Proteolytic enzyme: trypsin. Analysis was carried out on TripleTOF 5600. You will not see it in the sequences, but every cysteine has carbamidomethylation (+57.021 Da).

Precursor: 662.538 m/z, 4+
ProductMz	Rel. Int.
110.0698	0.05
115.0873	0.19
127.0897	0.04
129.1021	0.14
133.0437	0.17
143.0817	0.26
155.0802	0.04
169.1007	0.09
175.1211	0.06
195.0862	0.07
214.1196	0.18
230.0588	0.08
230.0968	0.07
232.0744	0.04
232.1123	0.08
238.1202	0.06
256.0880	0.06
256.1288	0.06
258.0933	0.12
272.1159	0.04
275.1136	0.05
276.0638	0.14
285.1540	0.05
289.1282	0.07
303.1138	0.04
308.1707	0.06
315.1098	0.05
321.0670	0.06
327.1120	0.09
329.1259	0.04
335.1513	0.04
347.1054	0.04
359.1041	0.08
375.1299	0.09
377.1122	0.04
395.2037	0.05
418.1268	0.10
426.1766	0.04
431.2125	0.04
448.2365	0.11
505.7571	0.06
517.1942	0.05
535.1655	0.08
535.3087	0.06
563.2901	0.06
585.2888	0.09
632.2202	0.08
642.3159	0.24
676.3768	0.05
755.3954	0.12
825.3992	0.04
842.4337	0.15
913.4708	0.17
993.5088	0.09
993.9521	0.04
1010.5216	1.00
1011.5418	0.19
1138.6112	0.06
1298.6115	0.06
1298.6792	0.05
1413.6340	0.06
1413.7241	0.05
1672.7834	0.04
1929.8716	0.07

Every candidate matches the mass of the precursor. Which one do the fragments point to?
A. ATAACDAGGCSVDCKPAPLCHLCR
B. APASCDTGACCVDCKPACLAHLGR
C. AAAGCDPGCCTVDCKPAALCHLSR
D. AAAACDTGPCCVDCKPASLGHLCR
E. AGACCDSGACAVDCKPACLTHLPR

Answer: D

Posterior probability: 0.99
Interpreted peaks:
1010.5216,y9
143.0817,b2
642.3159,y5
115.0873,a2
214.1196,b3
133.0437,immonium C(cam)
913.4708,y8
842.4337,y7
276.0638,int CD
258.0933,int PC
755.3954,y6
448.2365,y3
993.5088,y9-NH3
585.2888,y4
632.2202,int PCCVD
359.1041,int CDT-H2O
535.1655,int CCVD
230.0968,int PC-CO
1929.8716,y16
321.0670,int CC
256.1288,int TGP
1138.6112,y10
505.7571,y9²⁺
308.1707,int LGH
175.1211,y1
238.1202,int TGP-H2O
395.2037,int SLGH
110.0698,immonium H
517.1942,int PCCV
285.1540,b4
303.1138,int AAC
377.1122,int CDT
993.9521,y17²⁺
347.1054,int ACD
232.0744,int AC
335.1513,y2
431.2125,y3-NH3
825.3992,y7-NH3
155.0802,int GP
1672.7834,y14